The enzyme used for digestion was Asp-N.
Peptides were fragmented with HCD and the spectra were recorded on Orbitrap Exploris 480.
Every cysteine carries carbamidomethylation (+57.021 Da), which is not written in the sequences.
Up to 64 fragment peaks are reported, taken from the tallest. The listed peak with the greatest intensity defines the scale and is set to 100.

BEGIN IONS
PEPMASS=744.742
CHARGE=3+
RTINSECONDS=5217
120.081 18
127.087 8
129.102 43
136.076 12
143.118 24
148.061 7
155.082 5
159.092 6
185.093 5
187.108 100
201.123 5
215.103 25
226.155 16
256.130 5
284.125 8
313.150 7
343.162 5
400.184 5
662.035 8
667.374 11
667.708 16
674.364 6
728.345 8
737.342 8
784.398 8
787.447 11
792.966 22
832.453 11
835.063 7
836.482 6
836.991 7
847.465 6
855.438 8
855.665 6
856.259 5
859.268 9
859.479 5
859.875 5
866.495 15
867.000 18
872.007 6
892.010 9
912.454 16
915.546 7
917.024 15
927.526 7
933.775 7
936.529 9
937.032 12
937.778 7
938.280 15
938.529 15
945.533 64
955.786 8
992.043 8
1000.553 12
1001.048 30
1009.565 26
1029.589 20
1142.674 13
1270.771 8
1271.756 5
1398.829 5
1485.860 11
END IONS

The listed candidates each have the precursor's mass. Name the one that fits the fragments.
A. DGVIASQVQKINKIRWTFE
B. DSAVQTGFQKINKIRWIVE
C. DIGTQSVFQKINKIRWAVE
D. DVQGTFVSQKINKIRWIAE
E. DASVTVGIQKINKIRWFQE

D

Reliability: 0.99
Fragment assignments:
- imm. F, 120.08
- y1+, 148.06
- imm. W, 159.09
- a2+, 187.11
- b2+, 215.10
- b3+, 343.16
- b4+, 400.18
- y5+, 674.36
- y6+, 787.45
- y13++, 792.97
- y14++, 866.50
- y14++ M+1, 867.00
- y7+, 915.55
- y15++, 917.02
- y16-H2O++, 936.53
- y16-NH3++, 937.03
- y16++, 945.53
- y17-H2O++, 1000.55
- y17-NH3++, 1001.05
- y17++, 1009.57
- y8+, 1029.59
- y9+, 1142.67
- y10+, 1270.77
- y11+, 1398.83
- y12+, 1485.86